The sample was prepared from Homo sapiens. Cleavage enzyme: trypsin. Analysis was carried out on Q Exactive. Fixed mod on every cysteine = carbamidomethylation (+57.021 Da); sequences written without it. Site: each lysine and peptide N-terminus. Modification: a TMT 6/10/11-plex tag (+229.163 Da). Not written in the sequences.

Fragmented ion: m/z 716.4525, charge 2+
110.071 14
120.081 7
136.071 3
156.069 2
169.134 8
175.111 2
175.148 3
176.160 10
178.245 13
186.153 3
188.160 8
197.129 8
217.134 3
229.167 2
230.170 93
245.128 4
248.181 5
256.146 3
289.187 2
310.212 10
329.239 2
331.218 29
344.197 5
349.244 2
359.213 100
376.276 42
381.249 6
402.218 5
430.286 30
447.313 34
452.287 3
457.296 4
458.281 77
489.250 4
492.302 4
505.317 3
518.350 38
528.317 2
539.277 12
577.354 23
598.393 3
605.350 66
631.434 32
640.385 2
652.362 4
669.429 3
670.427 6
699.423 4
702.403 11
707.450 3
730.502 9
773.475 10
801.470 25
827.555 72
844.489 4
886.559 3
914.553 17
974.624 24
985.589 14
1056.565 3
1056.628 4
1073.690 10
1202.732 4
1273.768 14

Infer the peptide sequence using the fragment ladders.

The neutral mass is 1430.890 Da for the 2+ precursor at m/z 716.4525.

y ladder, read from the C-terminal end, beginning with water plus a proton (19.018):
y1 376.276: +357.258 = K(+229.16)
y2 447.313: +71.037 = A
y3 518.350: +71.037 = A
y4 631.434: +113.084 = L/I
y5 730.502: +99.068 = V
y6 827.555: +97.053 = P
y7 974.624: +147.069 = F
y8 1073.690: +99.066 = V
Intact peptide (MH+) less the final y ion: 358.21 = E with the terminal +229.16

b ions: N-terminus first, starting mass one proton (1.007):
b1 359.213: +358.206 = E with the terminal +229.16
b2 458.281: +99.068 = V
b3 605.350: +147.069 = F
b4 702.403: +97.053 = P
b5 801.470: +99.067 = V
b6 914.553: +113.083 = L/I
b7 985.589: +71.036 = A
b8 1056.628: +71.039 = A
Gap from the last b ion to MH+ - H2O: 357.26 = K(+229.16)

The peptide assignment is EVFPVLAAK, for which the calculated mass is 1430.890 Da. Caveat: nothing in these steps tells L from I.

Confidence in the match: 99%
Assigned peaks: {"120.08": "immonium F", "169.13": "internal PV-28", "197.13": "internal PV", "217.13": "internal FP-28", "230.17": "cleaved tag", "245.13": "internal FP", "310.21": "internal PVL", "331.22": "a1", "344.20": "internal VFP", "359.21": "b1", "376.28": "y1", "381.25": "internal PVLA", "430.29": "a2", "447.31": "y2", "452.29": "internal PVLAA", "458.28": "b2", "518.35": "y3", "577.35": "a3", "605.35": "b3", "631.43": "y4", "702.40": "b4", "707.45": "precursor-18^2", "730.50": "y5", "773.48": "a5", "801.47": "b5", "827.56": "y6", "886.56": "a6", "914.55": "b6", "974.62": "y7", "985.59": "b7", "1056.63": "b8", "1073.69": "y8"}